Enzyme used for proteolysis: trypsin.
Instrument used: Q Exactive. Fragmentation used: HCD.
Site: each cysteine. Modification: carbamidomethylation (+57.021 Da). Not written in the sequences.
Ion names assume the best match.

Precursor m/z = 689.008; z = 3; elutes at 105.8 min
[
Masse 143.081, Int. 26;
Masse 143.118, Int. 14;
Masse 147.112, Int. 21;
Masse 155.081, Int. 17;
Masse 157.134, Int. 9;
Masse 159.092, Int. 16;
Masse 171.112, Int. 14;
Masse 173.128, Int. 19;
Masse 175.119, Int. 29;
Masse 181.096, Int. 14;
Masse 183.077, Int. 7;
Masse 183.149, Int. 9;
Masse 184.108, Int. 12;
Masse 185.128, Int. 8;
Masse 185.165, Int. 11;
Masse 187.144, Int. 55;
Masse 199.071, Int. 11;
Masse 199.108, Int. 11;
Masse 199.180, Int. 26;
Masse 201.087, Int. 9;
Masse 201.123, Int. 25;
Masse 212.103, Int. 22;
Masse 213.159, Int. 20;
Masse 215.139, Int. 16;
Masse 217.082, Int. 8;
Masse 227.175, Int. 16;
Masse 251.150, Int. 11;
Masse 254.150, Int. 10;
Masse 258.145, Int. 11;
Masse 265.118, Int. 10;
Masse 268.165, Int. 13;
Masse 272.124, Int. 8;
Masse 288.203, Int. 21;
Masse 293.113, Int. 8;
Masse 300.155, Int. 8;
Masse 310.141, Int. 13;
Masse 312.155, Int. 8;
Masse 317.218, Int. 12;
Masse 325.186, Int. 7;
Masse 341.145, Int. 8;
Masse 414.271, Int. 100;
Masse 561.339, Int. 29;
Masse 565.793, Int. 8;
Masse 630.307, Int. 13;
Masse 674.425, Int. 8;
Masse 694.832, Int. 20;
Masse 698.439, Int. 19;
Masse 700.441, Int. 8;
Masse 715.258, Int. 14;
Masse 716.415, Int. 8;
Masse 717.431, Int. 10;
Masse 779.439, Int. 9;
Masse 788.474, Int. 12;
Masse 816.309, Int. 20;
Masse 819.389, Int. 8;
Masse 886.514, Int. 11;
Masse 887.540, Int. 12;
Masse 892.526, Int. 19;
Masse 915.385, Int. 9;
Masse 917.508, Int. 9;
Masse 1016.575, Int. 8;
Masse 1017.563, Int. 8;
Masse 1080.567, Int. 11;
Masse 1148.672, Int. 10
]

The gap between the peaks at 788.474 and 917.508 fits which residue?
The difference is 129.034, which corresponds to glutamate (E), residue mass 129.043.

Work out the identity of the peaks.
y4 at 414.271, y5 at 561.339, b2 at 143.081, y1 at 147.112, PGL internal at 268.165, y7 at 788.474, y3 at 317.218, y9 at 1080.567, y8 at 917.508, LAD internal at 300.155, b4-18 at 341.145, b3 at 272.124, y6 at 674.425

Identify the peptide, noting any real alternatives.
AAESLADPTEYENLFPGLK
Estimated probability: 99%

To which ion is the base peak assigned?
The annotation at m/z 414.271 is y4, which stands for the last 4 residues (PGLK), charge 1+.

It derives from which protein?
Coatomer subunit beta' (COPB2, P35606), residues 784 to 802.

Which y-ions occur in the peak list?
y1, y3, y4, y5, y6, y7, y8 and y9.